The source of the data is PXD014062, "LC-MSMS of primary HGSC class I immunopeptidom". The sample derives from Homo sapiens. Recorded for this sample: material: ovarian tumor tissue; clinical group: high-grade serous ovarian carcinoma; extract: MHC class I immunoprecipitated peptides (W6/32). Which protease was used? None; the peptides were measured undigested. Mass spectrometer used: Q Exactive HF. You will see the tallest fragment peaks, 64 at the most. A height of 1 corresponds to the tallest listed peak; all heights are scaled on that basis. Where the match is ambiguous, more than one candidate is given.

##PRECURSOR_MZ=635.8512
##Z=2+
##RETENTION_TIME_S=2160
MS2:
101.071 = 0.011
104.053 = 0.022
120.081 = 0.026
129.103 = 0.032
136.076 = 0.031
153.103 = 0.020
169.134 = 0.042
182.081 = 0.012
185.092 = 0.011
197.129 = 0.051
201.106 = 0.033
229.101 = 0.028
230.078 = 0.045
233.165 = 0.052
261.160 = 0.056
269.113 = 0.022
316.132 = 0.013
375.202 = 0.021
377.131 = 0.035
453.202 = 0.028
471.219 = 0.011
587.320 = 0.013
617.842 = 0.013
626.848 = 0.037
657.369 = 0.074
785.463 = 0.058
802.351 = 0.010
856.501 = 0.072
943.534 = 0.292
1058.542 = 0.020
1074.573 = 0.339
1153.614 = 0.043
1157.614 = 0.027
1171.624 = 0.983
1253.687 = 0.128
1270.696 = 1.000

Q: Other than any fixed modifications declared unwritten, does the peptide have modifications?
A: No, nothing to report.

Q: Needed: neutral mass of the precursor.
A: Multiplying (m/z − 1.00728) by 2 gives a neutral mass of 1269.688 Da.

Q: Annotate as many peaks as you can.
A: y6 at 657.37 | y7 at 785.46 | y8 at 856.50 | y9 at 943.53 | y10 at 1074.57 | y11 at 1171.62 | b2 at 197.13 | y11-18 at 1153.61 | a2 at 169.13 | parent-18^2 at 626.85 | parent at 1270.70 | internal-PM-28 at 201.11 | internal-PM at 229.10 | internal-PMS at 316.13 | imm M at 104.05

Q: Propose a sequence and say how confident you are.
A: {"VPMSAKNRPGTL": 0.99}